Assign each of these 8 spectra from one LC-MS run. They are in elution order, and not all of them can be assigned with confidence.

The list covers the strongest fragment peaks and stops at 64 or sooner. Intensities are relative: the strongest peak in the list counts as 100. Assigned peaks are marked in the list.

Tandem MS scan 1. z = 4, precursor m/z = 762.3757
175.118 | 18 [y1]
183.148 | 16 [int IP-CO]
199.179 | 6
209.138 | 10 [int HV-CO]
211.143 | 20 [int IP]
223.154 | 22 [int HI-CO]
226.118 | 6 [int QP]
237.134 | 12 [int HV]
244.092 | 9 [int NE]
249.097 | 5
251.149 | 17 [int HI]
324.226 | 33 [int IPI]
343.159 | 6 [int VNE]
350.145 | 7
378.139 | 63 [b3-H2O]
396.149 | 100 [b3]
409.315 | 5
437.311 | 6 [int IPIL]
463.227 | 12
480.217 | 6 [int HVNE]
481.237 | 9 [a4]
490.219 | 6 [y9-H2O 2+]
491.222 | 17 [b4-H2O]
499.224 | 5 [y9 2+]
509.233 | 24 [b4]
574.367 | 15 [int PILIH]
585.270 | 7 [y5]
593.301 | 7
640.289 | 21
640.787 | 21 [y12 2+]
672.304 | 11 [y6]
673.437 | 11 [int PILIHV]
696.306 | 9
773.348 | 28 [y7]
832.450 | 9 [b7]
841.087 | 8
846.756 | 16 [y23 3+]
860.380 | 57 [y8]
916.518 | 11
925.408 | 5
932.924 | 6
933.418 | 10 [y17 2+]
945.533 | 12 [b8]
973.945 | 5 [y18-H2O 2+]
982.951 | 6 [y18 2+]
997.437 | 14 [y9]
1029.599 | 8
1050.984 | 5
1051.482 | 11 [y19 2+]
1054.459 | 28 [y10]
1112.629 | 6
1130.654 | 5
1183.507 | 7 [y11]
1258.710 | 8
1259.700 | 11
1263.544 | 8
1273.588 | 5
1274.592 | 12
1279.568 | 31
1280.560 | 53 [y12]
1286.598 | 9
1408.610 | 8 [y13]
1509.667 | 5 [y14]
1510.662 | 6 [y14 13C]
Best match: EEHIPILIHVNELTQPQ[Deamidated]GHSTSGSHER
Conf.: low, 50%
Also possible: EEHIPILIHVNELTQ[Deamidated]PQGHSTSGSHER (very low, 25%); EEHIPILIHVN[Deamidated]ELTQPQGHSTSGSHER (very low, 20%)

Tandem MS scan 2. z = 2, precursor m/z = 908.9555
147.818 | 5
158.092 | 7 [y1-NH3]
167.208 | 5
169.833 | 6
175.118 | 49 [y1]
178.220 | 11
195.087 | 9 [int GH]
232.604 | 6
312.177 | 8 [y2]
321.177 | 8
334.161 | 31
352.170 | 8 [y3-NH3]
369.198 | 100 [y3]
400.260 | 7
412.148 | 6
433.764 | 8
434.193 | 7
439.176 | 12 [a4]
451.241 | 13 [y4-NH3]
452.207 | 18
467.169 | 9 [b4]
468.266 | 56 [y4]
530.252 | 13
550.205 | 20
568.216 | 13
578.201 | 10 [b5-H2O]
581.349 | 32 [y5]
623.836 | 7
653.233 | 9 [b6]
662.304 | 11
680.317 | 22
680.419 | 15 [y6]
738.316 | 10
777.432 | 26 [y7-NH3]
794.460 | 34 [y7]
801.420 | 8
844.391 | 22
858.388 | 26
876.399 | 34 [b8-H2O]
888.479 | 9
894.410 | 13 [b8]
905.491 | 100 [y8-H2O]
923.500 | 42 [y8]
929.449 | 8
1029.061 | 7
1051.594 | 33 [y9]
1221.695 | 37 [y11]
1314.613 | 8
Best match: VDDLEGLKENVIVGHR + an aluminium ion in place of three protons (+23.958 Da) (site open)
Conf.: fairly high, 90%

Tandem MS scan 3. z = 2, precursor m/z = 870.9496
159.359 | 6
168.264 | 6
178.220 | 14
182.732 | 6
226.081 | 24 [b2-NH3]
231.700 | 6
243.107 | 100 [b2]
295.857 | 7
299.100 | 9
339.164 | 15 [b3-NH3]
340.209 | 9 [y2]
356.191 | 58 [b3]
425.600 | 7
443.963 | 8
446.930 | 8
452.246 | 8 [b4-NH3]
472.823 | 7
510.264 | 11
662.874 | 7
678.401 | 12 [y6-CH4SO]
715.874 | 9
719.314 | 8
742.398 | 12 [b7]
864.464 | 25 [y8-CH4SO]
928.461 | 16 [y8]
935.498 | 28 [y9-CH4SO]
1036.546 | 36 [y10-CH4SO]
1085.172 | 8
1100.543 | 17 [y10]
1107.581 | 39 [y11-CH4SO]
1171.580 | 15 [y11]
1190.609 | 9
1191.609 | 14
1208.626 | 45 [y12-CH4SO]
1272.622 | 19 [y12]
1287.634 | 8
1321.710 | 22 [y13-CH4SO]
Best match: NQLLTATAGEAIM[Oxidation]AHR[Dimethyl]
Conf.: fairly high, 85%

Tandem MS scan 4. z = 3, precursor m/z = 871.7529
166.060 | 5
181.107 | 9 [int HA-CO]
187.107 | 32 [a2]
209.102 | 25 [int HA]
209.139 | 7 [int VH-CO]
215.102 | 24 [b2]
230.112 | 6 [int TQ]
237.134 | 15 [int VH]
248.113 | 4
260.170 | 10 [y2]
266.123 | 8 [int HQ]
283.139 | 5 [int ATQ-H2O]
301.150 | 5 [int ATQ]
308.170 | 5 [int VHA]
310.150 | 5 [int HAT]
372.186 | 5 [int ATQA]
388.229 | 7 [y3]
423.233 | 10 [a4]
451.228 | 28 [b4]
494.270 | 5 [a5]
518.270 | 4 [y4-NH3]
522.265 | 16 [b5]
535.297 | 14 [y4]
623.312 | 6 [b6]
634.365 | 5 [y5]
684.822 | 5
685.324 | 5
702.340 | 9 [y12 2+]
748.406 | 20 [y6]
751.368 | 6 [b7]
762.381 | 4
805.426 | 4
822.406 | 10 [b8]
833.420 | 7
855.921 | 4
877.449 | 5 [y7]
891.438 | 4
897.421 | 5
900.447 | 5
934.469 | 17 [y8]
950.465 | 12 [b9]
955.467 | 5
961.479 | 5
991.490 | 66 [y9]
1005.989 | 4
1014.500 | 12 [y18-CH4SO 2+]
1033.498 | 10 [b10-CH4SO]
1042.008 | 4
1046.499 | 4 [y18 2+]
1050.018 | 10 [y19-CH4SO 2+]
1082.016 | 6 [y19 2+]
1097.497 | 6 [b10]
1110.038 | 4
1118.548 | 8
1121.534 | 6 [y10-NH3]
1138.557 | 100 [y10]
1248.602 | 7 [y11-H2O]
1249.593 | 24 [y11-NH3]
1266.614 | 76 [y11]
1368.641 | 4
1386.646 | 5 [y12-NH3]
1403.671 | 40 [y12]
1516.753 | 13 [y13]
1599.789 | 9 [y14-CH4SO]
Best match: DVVHATQAQM[Oxidation]LHQFGGENVFQGR[Dimethyl]
Conf.: fairly high, 85%

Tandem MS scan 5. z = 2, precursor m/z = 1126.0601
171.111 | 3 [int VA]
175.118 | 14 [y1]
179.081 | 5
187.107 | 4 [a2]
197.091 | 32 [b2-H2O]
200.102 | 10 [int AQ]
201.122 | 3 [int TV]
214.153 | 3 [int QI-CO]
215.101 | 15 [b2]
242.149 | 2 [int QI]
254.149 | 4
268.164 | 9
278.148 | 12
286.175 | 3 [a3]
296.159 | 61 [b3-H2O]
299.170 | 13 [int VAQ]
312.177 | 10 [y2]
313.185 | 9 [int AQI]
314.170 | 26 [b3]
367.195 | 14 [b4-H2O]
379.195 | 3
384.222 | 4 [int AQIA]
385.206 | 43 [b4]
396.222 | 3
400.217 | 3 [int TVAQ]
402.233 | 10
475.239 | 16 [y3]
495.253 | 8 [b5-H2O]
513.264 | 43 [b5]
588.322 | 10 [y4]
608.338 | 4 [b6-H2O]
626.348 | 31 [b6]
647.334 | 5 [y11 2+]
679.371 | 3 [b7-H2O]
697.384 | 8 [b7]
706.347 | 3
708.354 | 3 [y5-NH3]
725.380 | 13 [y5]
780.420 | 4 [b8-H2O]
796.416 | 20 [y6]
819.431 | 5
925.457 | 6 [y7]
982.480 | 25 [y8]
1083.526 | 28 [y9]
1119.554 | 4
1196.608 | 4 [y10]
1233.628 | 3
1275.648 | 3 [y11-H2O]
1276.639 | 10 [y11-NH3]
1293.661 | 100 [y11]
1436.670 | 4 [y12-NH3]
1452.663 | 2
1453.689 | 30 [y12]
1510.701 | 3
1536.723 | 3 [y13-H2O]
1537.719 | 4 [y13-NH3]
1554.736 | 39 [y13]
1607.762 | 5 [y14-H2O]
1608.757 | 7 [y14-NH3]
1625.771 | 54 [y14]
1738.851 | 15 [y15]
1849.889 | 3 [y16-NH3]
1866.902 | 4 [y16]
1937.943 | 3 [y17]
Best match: [Acetyl]-ATVAQIATC[Carbamidomethyl]PITGEAHLYHR
Conf.: fairly high, 85%

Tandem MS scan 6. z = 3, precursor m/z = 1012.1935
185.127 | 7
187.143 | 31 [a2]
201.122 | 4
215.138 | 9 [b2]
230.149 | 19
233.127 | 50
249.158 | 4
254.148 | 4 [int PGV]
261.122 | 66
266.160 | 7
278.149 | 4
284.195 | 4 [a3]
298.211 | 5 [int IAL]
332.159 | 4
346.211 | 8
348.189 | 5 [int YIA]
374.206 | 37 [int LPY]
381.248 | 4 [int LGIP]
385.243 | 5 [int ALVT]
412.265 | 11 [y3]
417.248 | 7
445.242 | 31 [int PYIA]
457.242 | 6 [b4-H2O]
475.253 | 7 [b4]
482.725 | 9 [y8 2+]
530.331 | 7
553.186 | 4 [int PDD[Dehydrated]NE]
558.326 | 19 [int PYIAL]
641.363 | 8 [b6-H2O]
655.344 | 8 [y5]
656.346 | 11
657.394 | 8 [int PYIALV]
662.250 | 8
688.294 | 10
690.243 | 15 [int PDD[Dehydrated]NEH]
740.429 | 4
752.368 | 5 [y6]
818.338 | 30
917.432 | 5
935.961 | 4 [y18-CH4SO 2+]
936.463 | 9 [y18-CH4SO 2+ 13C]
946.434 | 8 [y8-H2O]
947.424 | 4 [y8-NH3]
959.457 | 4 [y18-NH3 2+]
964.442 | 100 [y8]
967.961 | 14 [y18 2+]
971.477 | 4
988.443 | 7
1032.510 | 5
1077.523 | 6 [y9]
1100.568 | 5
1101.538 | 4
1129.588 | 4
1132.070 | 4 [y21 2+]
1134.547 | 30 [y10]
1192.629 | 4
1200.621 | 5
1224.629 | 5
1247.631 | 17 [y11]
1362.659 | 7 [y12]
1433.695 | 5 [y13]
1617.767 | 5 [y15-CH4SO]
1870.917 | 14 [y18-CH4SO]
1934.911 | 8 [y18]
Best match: TLPYIALVTKPGVTM[Oxidation]ADLGIPDD[Dehydrated]NEHKK
Conf.: very low, 30%
Also possible: TLPYIALVTKP[Oxidation]GVTMADLGIPDD[Dehydrated]NEHKK (very low, 10%)

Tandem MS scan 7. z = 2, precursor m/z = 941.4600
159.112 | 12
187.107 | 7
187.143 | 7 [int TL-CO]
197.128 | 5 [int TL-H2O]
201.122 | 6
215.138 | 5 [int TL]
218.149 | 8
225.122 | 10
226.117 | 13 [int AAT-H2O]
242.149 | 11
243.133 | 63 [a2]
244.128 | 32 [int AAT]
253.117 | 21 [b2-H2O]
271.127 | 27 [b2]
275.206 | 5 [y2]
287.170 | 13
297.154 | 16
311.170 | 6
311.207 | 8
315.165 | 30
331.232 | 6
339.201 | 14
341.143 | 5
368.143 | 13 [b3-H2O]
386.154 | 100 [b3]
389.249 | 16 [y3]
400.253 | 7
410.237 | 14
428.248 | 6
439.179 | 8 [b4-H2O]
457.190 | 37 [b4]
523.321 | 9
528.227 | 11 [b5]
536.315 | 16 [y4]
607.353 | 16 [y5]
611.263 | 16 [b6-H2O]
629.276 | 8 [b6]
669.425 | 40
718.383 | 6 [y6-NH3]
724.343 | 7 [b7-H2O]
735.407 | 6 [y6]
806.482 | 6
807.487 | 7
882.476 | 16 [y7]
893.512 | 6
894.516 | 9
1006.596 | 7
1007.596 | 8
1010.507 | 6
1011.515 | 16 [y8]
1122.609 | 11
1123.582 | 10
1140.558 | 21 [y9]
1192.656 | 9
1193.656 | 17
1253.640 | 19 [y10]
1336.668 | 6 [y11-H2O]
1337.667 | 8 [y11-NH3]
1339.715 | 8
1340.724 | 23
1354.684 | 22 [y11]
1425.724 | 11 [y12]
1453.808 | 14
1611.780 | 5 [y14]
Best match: [Acetyl]-DLDAATLEEFQAFNKK
Conf.: medium, 80%

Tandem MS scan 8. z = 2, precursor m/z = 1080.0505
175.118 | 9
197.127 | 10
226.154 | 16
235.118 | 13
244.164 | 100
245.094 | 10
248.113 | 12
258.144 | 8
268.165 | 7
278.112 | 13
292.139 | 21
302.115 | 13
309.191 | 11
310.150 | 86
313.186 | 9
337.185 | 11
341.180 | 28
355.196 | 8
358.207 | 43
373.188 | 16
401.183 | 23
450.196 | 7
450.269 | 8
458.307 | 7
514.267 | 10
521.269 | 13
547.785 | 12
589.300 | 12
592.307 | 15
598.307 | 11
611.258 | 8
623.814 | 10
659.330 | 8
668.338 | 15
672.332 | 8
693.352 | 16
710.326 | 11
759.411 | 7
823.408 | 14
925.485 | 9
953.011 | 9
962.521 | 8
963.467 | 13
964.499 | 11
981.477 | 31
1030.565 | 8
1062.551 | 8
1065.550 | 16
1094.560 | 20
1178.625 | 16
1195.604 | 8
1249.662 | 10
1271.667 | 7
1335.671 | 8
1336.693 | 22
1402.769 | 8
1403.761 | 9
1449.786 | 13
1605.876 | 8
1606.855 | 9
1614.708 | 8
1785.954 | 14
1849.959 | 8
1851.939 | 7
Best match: unassigned

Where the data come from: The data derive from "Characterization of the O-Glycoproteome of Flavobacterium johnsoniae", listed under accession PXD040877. Source species: Flavobacterium johnsoniae UW101. Conditions of this sample: strain: UW101; material: soluble fraction; extract: SDS-PAGE gel bands, trypsin digest. Proteins were subjected to digestion with trypsin. The instrument was Orbitrap Fusion Lumos.